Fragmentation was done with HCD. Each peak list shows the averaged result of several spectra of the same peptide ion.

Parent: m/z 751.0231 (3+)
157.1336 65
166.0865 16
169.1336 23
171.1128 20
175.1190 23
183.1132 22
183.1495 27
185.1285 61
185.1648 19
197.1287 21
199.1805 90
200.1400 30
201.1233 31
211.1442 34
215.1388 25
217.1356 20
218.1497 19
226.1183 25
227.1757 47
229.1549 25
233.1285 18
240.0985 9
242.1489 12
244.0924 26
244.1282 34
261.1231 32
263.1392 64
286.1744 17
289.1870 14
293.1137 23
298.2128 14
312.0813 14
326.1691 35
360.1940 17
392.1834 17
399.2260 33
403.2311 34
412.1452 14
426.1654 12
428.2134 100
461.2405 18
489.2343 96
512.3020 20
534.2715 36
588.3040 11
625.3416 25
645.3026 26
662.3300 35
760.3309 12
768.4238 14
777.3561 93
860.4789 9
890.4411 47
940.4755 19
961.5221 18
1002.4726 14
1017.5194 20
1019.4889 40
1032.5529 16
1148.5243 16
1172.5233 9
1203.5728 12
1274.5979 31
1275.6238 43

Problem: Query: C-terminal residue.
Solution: Lysine, written K.

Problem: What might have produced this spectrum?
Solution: AIVDLQQGDYEELDQMNAAK
Confidence in the match: 99%

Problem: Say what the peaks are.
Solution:
ion	m/z
y2	218.15
y3	289.19
y4	403.23
y5	534.27
y6	662.33
y7	777.36
y8	890.44
y9	1019.49
y10	1148.52
b2	185.13
b4	399.23
b7	768.42
b9	940.48
y2-H2O	200.14
y2-NH3	201.12
y6-NH3	645.30
y7-NH3	760.33
a2	157.13

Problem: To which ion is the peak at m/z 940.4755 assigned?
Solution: The peak at m/z 940.4755 comes from b9, that is, the first 9 residues (AIVDLQQGD), charge 1+.

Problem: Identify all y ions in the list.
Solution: y2, y3, y4, y5, y6, y7, y8, y9 and y10.